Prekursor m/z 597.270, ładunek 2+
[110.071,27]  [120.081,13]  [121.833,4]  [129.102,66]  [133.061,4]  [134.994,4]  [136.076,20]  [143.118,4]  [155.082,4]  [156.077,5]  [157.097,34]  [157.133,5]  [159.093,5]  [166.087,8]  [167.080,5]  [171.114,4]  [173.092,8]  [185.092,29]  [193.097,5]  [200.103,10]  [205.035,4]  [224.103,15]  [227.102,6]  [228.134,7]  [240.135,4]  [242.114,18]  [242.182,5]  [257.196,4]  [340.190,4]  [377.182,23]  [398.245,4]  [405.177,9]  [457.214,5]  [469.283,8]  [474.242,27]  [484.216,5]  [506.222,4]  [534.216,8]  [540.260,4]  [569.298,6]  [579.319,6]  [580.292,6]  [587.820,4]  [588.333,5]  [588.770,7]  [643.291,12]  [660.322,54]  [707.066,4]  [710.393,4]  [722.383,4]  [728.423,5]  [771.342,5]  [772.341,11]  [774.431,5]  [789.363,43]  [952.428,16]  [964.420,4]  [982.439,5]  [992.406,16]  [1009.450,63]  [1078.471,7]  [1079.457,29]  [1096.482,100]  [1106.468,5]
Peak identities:
133.061	y1
136.076	immonium Y
157.097	a2
159.093	immonium W
167.080	b2-H2O
185.092	b2
224.103	b3-H2O
242.114	b3
377.182	a4
405.177	b4
457.214	y4-NH3
474.242	y4
506.222	a5
534.216	b5
643.291	y5-NH3
660.322	y5
772.341	y6-NH3
789.363	y6
952.428	y7
1009.450	y8
1078.471	y9-H2O
1079.457	y9-NH3
1096.482	y9
Possible sequences: {"PSGYEWGRQN": "secure, 99%"}
PTMs: none | Elemental formula: C52H72N16O17 | Theoretical neutral mass: 1192.5261 Da | Cleavages seen: 7 of 9 | Taxon: Homo sapiens | Observed mass: 1192.525 Da

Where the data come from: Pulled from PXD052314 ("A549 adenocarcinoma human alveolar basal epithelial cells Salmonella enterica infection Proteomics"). The study's record names Escherichia coli and Homo sapiens. Recorded for this sample: strain: A549; material: cells. Proteolytic digestion was not part of the sample preparation. Note that the data were acquired on Orbitrap Exploris 480 with HCD fragmentation.